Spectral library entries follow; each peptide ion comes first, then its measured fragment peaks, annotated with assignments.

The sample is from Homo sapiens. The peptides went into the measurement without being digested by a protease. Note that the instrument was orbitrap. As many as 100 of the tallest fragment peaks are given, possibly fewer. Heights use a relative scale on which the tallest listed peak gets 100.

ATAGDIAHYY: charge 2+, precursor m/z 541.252
83.060 13
83.298 1
84.045 3
84.081 3
86.097 37 Imm-L/I
89.854 1
100.076 44
101.071 6 int(AG-CO)
102.055 3
110.062 13
110.072 32 Imm-H
116.934 1
120.081 9
127.087 20
129.066 8 int(AG)
129.103 12
131.082 7
136.076 50 Imm-Y
145.097 100 a(2)
145.518 2
155.082 58 b(2)-H2O
165.054 4
165.068 2
166.087 10
173.092 64 b(2)
181.097 7
182.082 12 y(1)
183.077 2
183.113 6
187.108 3
192.076 2
201.123 13 int(DI-CO)
209.104 20 int(AH)
219.792 4
226.119 23 b(3)-H2O
229.119 3 int(DI)
230.087 2
244.093 8 int(AGD)
247.110 2
273.133 3 int(HY-CO)
286.138 2 int(GDI)
295.167 2
301.129 16 int(HY)
313.994 1
322.186 10 int(IAH)
345.143 10 y(2)
372.166 8 int(AHY)
380.633 2
394.630 3
398.167 2 b(5)-H2O
403.635 16
428.217 3
437.174 8
451.171 3
459.219 4
460.178 39
466.240 14
480.771 2
482.205 43 y(3)
494.235 17
537.278 15
553.245 21 y(4)
565.272 32
600.282 3
629.301 4
657.296 21
666.325 14 y(5)
676.302 2
700.342 7
728.205 2
728.334 26
781.348 11 y(6)
788.236 2
806.265 2
838.377 47 y(7)
864.350 2
909.415 45 y(8)
919.343 4
924.342 3
Confidence: 0.99

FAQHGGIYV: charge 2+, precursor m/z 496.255
72.082 57 Imm-V
74.061 1
84.045 7 Imm-Q-NH3
84.082 7
86.097 36 Imm-L/I
87.056 2
101.071 4 Imm-Q
102.055 9
104.053 5
106.050 1
110.072 8 Imm-H
118.087 33 y(1)
119.049 2
120.081 29 Imm-F
129.102 18
132.102 1
133.032 4
136.076 100 Imm-Y
138.092 1
139.124 16
143.118 1
145.200 1
150.059 17
156.102 1
166.086 3
173.129 2
182.082 1
183.113 25
185.165 1
186.124 3
187.108 3
191.118 4 a(2)
201.124 48
205.118 1
211.108 7
213.086 1
213.161 1
219.113 1 b(2)
229.118 6
235.145 1
243.133 1
252.109 3 int(HGG)
261.092 7
264.125 2
273.155 4
281.150 19 y(2)
283.177 2
329.103 1
337.159 1
337.199 3
342.187 3
354.216 2
358.661 2
365.195 4 int(HGGI)
372.226 6
382.705 1
386.241 1
396.261 3
401.206 1
423.718 2
448.232 1
451.205 1
456.233 3 a(4)
457.310 1
483.255 1
484.233 3 b(4)
485.307 6
510.295 1
541.254 2 b(5)
564.302 3
578.339 1
580.260 2 b(6)-H2O
582.323 5
592.268 1
598.271 21 b(6)
600.334 2
614.354 6
649.297 2
665.358 3
666.342 2
672.382 1
683.365 18 a(7)
693.347 4 b(7)-H2O
695.415 2
711.358 39 b(7)
727.361 1
762.402 18
786.425 14
846.413 2
874.422 6 b(8)
1000.115 1
Confidence: 0.99

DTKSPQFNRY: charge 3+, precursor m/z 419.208
88.040 22 a(1)
101.072 17 Imm-Q
110.072 2
111.056 1
115.087 5
120.081 45 Imm-F
126.055 5
129.066 4
129.103 55
136.076 13 Imm-Y
144.066 29
145.548 2
149.024 18
157.097 1 int(SP-CO)
159.113 28
167.034 2
171.077 4
171.113 2
180.113 1
182.081 2 y(1)
185.093 4 int(SP)
187.108 6
189.088 25 a(2)
196.109 2
198.123 5 int(PQ-CO)
202.119 2
203.776 1
212.139 2 int(TK-H2O)
216.135 2 int(KS)
217.082 10 b(2)
218.448 6
226.118 7 int(PQ)
230.150 7 int(TK)
240.136 1
246.183 2
251.137 4
254.125 5
257.198 2
262.118 1 int(FN)
268.129 1
271.151 2 int(NR)
273.648 2
285.192 1
289.163 7
299.172 1
309.156 2
310.140 1
313.149 2 int(SPQ)
317.182 3 a(3)
321.156 5 y(2)-NH3
327.167 9 b(3)-H2O
330.213 2
337.150 2
338.183 6 y(2)
345.178 10 b(3)
355.154 1
374.276 2
396.187 7
404.192 6 y(6)-NH3++
412.706 2 y(6)++
413.254 1
414.197 14 b(4)-H2O
432.210 25 b(4)
435.200 6 y(3)-NH3
436.232 14
441.243 3 int(KSPQ)
452.226 43 y(3)
456.222 1 y(7)++
463.191 2
511.249 2 b(5)-H2O
528.278 2
529.259 5 b(5)
546.289 8
547.266 6
599.294 100 y(4)
622.280 2
650.424 8
657.323 4 b(6)
693.296 1
710.325 50 y(5)-NH3
727.351 7 y(5)
789.370 5
790.363 1
807.382 2 y(6)-NH3
824.405 16 y(6)
894.418 1 y(7)-NH3
911.438 9 y(7)
1255.595 35
Confidence: 0.99

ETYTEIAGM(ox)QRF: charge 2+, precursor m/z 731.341
101.072 4 Imm-Q
110.072 10
120.081 43 Imm-F
121.047 4
123.495 4
136.076 89 Imm-Y
140.070 11
141.133 4
145.676 5
158.082 12
182.081 9
185.093 17
187.108 4
201.125 17
203.103 18 a(2)
213.088 41 b(2)-H2O
215.139 6
216.098 6
218.451 27
229.120 5
231.098 30 b(2)
237.124 5
247.108 16
262.119 9
282.090 5
316.135 6
322.185 4 y(2)
358.139 5
366.845 5
376.153 19 b(3)-H2O
394.163 6 b(3)
459.189 29
477.200 24 b(4)-H2O
572.405 6
575.250 7
588.232 26
590.305 25 y(5)-CH4SO
606.237 9 b(5)-H2O
654.300 47 y(5)
661.349 55
725.343 100 y(6)
774.426 32 y(7)-CH4SO
838.425 43 y(7)
903.469 29 y(8)-CH4SO
967.466 25 y(8)
1004.521 26 y(9)-CH4SO
1068.514 21 y(9)
Confidence: 0.99

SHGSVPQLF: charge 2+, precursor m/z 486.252
70.066 22 Imm-P
72.082 14 Imm-V
74.061 2
84.045 13 Imm-Q-NH3
84.081 8
86.097 100 Imm-L/I
101.072 8 Imm-Q
102.056 2
110.072 2 Imm-H
115.087 8
116.071 2
120.081 28 Imm-F
129.066 1
129.103 12
130.050 32
132.101 2
136.076 15
145.434 1
147.076 60
165.055 1
166.087 22 y(1)
167.119 1
169.135 2 int(VP-CO)
173.129 2
182.082 4
183.113 2
187.109 2 int(SV)
197.128 2 int(VP)
199.179 1
201.123 5
215.139 3
225.098 5 b(2)
226.119 13 int(PQ)
229.120 2
243.134 2
244.128 1 int(GSV)
260.161 8
279.170 7 y(2)
282.118 2 b(3)
336.667 1
338.177 1
339.202 2 int(PQL)
342.205 2
351.140 3 b(4)-H2O
355.198 2
357.213 1
357.912 2
369.153 5 b(4)
440.226 2 a(5)
450.211 17 b(5)-H2O
466.299 1
468.220 36 b(5)
470.297 7
555.385 2
565.273 3 b(6)
581.327 9
582.315 2
583.383 3
599.337 3
666.412 3
675.323 4 b(7)-H2O
693.334 16 b(7)
694.417 2
695.409 2
712.428 6
806.412 3 b(8)
Confidence: 0.99